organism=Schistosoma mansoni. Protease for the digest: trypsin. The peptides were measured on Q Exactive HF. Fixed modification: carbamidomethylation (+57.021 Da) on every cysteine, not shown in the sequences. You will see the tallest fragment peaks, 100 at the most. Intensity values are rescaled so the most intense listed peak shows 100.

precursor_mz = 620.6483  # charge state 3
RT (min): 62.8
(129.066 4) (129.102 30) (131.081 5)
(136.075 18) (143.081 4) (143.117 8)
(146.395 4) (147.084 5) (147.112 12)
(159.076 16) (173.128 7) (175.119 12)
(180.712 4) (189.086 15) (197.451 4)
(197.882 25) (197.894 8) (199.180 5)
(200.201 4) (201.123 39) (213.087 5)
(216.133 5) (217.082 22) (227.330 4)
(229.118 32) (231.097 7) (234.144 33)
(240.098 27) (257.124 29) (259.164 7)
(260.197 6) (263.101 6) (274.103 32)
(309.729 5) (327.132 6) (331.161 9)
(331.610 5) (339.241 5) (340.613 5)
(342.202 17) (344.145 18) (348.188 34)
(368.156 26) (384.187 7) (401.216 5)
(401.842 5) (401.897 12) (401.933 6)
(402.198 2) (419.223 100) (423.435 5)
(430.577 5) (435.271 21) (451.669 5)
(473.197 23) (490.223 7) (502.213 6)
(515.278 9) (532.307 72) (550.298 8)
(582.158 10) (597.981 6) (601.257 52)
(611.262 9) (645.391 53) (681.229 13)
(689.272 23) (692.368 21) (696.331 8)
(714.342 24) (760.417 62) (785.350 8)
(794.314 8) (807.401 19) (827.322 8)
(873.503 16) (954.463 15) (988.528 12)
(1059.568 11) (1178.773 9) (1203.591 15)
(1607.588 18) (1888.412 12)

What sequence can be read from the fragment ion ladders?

Converting the precursor at m/z 620.6483 (3+) to neutral mass gives 1858.923 Da.

y ions, from the C-terminus, starting at water plus a proton (19.018):
y1 147.112: +128.094 = K
y2 234.144: +87.032 = S
y3 348.188: +114.044 = N
y4 419.223: +71.035 = A
y5 532.307: +113.084 = L/I
y6 645.391: +113.084 = L/I
y7 760.417: +115.026 = D
y8 873.503: +113.086 = L/I
y9 988.528: +115.025 = D
y10 1059.568: +71.040 = A
MH+ - last y ion: 800.36 = residues left unassigned

b series (read from the N-terminus; start 1.007, a proton):
b2 217.082: +216.075 = possibly D + T, or E + S (order not shown)
b4 473.197: +256.115 = tentatively Q + Q
b5 601.257: +128.060 = Q
b6 714.342: +113.085 = L/I

From b 714.342, y 1059.568 and the neutral mass: 87.03 = S

That gives <216.075><256.115>QLSADLDLLANSK; these steps do not settle the rest. Leu and Ile weigh the same, so both are written L.

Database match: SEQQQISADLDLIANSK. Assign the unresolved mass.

- SE: calculated 216.075, observed 216.075
- QQ: calculated 256.117, observed 256.115
Peptide mass: 1858.927 Da (calculated).

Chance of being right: 99%
Peak labels:
129.102,y1-H2O
131.081,internal SA-CO
147.112,y1
159.076,internal SA
173.128,internal IS-CO
189.086,a2
201.123,internal IS
216.133,y2-H2O
217.082,b2
229.118,internal DL
234.144,y2
257.124,internal QQ
274.103,internal SAD
327.132,b3-H2O
331.161,y3-NH3
342.202,internal LDL
344.145,internal DLD
348.188,y3
401.216,y4-H2O
402.198,y4-NH3
419.223,y4
473.197,b4
515.278,y5-NH3
532.307,y5
601.257,b5
645.391,y6
696.331,b6-H2O
714.342,b6
760.417,y7
873.503,y8
988.528,y9
1059.568,y10